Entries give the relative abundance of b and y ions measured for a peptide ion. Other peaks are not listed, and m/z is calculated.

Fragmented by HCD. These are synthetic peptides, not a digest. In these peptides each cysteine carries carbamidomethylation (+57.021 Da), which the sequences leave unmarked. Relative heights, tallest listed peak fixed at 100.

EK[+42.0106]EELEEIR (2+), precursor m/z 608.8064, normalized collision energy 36
    175.119;25 y1
    288.203;44 y2
    300.155;16 b2
    417.246;25 y3
    429.198;6 b3
    544.285;1 y8^2+
    546.288;35 y4
    659.372;51 y5
    788.415;55 y6
    917.457;100 y7
    1087.563;3 y8

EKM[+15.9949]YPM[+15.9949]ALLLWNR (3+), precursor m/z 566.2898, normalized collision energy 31
    175.119;12 y1
    289.162;9 y2
    294.666;5 y4^2+
    333.152;2 b5^2+
    351.208;2 y5^2+
    406.669;3 b6^2+
    442.188;8 b7^2+
    475.241;60 y3
    498.730;5 b8^2+
    516.787;1 y8^2+
    555.272;3 b9^2+
    565.313;7 y9^2+
    568.244;3 b4
    588.325;86 y4
    701.409;100 y5
    812.332;1 b6
    814.493;18 y6
    883.369;9 b7
    885.531;17 y7
    996.453;4 b8
    1032.566;1 y8
    1109.537;2 b9

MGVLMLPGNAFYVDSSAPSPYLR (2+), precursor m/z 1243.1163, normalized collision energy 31
    175.119;6 y1
    189.069;11 b2
    288.138;43 b3
    288.203;2 y2
    401.222;50 b4
    532.262;40 b5
    548.319;9 y4
    635.351;2 y5
    645.346;11 b6
    732.404;31 y6
    803.441;10 y7
    890.473;8 y8
    920.947;15 y17^2+
    977.505;50 y9
    984.501;2 b10
    1092.532;22 y10
    1191.600;17 y11
    1354.664;20 y12
    1501.732;15 y13
    1572.769;8 y14
    1686.812;3 y15
    1743.834;6 y16
    1840.886;100 y17
    1953.970;8 y18

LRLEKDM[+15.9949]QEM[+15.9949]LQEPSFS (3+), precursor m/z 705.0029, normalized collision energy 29
    106.050;8 y1
    253.118;47 y2
    270.192;9 b2
    340.150;5 y3
    383.277;2 b3
    437.203;67 y4
    512.319;16 b4
    566.246;4 y5
    580.292;7 b9^2+
    640.414;4 b5
    653.810;26 b10^2+
    710.352;31 b11^2+
    755.441;8 b6
    774.381;46 b12^2+
    838.903;100 b13^2+
    887.429;2 b14^2+
    902.476;3 b7
    930.945;25 b15^2+
    1030.535;3 b8
    1159.578;4 b9
    1306.613;2 b10
    1419.697;2 b11

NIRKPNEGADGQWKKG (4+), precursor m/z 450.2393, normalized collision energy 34
    204.134;76 y2
    228.134;15 b2
    259.658;14 y4^2+
    297.156;3 y8^3+
    323.687;4 y5^2+
    332.229;47 y3
    352.198;41 y6^2+
    362.217;4 b6^2+
    384.235;19 b3
    409.711;11 y7^2+
    426.738;6 b7^2+
    445.230;5 y8^2+
    455.249;22 b8^2+
    473.741;19 y9^2+
    490.767;50 b9^2+
    512.330;31 b4
    518.309;50 y4
    524.274;10 y14^3+
    532.274;15 b14^3+
    548.281;100 b10^2+
    576.791;33 b11^2+
    640.821;8 b12^2+
    646.367;4 y5
    703.389;8 y6
    723.426;9 b6
    818.416;8 y7
    946.474;5 y9

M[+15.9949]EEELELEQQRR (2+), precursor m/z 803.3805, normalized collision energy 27
    175.119;45 y1
    277.085;21 b2
    406.128;16 b3
    415.236;36 y6^2+
    535.170;21 b4
    536.299;59 y8^2+
    587.337;38 y4
    600.820;58 y9^2+
    648.255;12 b5
    665.341;100 y10^2+
    716.380;6 y5
    729.863;25 y11^2+
    777.297;25 b6
    829.464;24 y6
    890.381;4 b7
    958.506;4 y7
    1019.424;15 b8
    1071.591;4 y8
    1431.642;24 b11

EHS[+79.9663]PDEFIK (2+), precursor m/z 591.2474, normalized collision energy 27
    147.113;73 y1
    260.197;28 y2
    267.109;59 b2
    407.265;28 y3
    434.107;17 b3
    461.653;2 b7^2+
    526.726;49 y8^2+
    536.308;31 y4
    646.187;4 b5
    651.335;6 y5
    748.388;100 y6
    775.229;10 b6
    915.386;57 y7
    922.298;20 b7
    1035.382;12 b8

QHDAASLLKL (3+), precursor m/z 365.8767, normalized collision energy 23
    132.102;59 y1
    226.598;12 b4^2+
    243.686;19 y4^2+
    260.197;62 y2
    266.125;9 b2
    287.202;11 y5^2+
    305.633;5 b6^2+
    373.281;100 y3
    381.152;14 b3
    452.189;68 b4
    486.365;40 y4
    523.226;39 b5
    573.397;64 y5
    610.258;29 b6